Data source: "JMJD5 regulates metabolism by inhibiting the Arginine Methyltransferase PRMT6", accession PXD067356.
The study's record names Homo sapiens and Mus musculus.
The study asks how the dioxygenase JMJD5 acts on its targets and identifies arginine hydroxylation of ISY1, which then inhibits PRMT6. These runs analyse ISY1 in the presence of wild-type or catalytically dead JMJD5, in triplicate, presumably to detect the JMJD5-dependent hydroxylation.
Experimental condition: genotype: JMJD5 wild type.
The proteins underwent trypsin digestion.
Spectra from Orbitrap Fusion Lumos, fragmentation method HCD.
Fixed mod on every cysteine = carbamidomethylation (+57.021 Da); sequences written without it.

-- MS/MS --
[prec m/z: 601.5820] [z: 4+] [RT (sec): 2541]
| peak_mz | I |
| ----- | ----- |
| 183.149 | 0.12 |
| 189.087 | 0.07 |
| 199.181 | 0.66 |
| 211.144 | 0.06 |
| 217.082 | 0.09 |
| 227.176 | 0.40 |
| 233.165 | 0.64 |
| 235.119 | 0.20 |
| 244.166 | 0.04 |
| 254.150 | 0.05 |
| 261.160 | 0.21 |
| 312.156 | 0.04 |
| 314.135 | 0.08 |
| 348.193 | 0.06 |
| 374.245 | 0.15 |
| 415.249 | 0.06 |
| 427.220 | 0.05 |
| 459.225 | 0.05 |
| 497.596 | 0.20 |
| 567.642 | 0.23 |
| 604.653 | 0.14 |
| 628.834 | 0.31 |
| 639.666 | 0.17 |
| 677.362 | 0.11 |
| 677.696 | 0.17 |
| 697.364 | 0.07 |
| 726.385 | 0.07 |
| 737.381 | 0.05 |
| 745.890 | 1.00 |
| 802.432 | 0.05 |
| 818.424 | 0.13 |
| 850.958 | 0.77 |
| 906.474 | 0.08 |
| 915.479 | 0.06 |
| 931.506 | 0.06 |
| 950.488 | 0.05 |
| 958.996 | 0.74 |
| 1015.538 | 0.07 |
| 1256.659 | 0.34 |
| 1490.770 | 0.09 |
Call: LLFISEPIPHPSNELRGLNEK
Estimated probability: 99%
Molecular formula: C109H175N29O32
Precursor error: +1.3 ppm
Intensity explained: 93%
Protein: Protein DBF4 homolog A (DBF4, Q9UBU7)
Protein positions: 409-429
Stretches of unproven order: P11-E14, L15-K21
Ions assigned: PI-CO internal at 183.149, SE-CO internal at 189.087, a2 at 199.181, PI internal at 211.144, SE internal at 217.082, b2 at 227.176, LF-CO internal at 233.165, PH internal at 235.119, LF internal at 261.160, SEP internal at 314.135, FIS internal at 348.193, b3 at 374.245, y7 2+ at 415.249, ISEP internal at 427.220, y13 3+ at 497.596, y15 3+ at 567.642, y11 2+ at 628.834, y17 3+ at 639.666, y18 3+ at 677.362, y18 3+ isotope at 677.696, y12 2+ at 697.364, y19 3+ at 726.385, y13-NH3 2+ at 737.381, y13 2+ at 745.890, y14 2+ at 802.432, y15 2+ at 850.958, y16-H2O 2+ at 906.474, y16 2+ at 915.479, y17-NH3 2+ at 950.488, y17 2+ at 958.996, y18 2+ at 1015.538, y11 at 1256.659, y13 at 1490.770